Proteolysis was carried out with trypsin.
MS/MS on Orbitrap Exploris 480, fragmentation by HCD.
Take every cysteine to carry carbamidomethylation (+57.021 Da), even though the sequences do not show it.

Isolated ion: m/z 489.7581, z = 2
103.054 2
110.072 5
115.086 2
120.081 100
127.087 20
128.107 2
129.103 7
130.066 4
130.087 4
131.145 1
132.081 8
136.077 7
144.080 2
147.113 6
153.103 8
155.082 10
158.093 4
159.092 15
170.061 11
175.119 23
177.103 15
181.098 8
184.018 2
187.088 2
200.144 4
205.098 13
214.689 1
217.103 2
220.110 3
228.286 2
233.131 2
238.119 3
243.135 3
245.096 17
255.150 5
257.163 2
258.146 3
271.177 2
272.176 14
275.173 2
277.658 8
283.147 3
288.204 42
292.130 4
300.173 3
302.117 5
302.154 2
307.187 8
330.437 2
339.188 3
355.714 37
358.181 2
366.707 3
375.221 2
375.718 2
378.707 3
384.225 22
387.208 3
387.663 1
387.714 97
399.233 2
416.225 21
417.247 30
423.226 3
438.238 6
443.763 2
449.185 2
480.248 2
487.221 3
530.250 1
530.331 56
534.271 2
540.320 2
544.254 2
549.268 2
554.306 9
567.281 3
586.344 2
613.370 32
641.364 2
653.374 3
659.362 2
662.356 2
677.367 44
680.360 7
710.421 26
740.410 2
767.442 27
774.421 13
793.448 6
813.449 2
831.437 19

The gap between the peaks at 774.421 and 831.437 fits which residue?
gap=57.016; residue=glycine (G); residue mass=57.021

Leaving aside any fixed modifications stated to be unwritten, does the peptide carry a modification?
Yes. To report: oxidation on M4.

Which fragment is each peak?
175.119 y1+ +R
288.204 y2+ +I
417.247 y3+ +E
530.331 y4+ +I
677.367 y5+ +M(+15.99)
339.188 y5++
774.421 y6+ +P
387.714 y6++
831.437 y7+ +G
416.225 y7++
205.098 b2+ +FG
302.154 b3+ +P
449.185 b4+ +M(+15.99)
158.093 y1-NH3+
271.177 y2-NH3+
399.233 y3-H2O+
613.370 y5-CH4SO+
659.362 y5-H2O+
307.187 y5-CH4SO++
710.421 y6-CH4SO+
355.714 y6-CH4SO++
378.707 y6-H2O++
767.442 y7-CH4SO+
384.225 y7-CH4SO++
187.088 b2-H2O+
177.103 a2+
127.087 GP-CO internal
155.082 GP internal
217.103 PM(+15.99)-CO internal
243.135 IE internal
245.096 PM(+15.99) internal
302.117 GPM(+15.99) internal
358.181 PM(+15.99)I internal
487.221 PM(+15.99)IE internal
120.081 Imm-F

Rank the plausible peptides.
{"FGPM(+15.99)IEIR": "confident, 99%"}

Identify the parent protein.
Uncharacterized protein (A0A8R1WG29), residues 409 to 416; number of other genes with the same peptide: 1.